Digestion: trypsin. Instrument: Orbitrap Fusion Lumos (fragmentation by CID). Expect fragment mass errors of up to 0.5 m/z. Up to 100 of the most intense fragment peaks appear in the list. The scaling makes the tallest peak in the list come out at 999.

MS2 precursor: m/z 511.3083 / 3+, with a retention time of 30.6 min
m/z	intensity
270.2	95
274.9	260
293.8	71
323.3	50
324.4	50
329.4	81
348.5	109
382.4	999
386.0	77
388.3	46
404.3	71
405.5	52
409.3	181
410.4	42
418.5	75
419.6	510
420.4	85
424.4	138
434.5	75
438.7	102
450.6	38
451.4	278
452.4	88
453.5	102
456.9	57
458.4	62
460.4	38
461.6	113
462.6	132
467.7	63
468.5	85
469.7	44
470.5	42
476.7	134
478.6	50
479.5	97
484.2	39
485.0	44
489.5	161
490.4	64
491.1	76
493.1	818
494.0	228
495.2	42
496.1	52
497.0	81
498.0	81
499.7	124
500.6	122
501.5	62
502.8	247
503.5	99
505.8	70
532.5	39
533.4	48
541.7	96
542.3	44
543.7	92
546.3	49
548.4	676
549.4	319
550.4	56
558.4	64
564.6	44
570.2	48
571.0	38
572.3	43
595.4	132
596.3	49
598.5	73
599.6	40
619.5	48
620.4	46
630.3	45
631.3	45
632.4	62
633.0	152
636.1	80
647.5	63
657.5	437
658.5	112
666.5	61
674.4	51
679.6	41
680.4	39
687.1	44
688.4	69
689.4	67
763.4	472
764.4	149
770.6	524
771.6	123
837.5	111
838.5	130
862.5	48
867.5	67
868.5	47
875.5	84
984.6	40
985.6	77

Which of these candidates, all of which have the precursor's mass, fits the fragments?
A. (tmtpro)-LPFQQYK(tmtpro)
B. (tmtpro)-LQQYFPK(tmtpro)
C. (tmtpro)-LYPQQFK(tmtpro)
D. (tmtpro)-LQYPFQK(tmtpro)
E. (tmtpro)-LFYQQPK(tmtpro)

Answer: B
Matching the b and y ions to the spectrum gives 2 for A, 10 for B, 4 for C, 4 for D and 6 for E.

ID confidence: strong, 95%
Matched peaks: 274.9 y2 2+ | 348.5 y3 2+ | 419.6 b4 2+ | 451.4 y1 | 452.4 y1 isotope | 493.1 b5 2+ | 541.7 b6 2+ | 546.3 b2 | 548.4 y2 | 549.4 y2 isotope | 657.5 b3-NH3 | 658.5 b3-NH3 isotope | 674.4 b3 | 837.5 b4 | 984.6 b5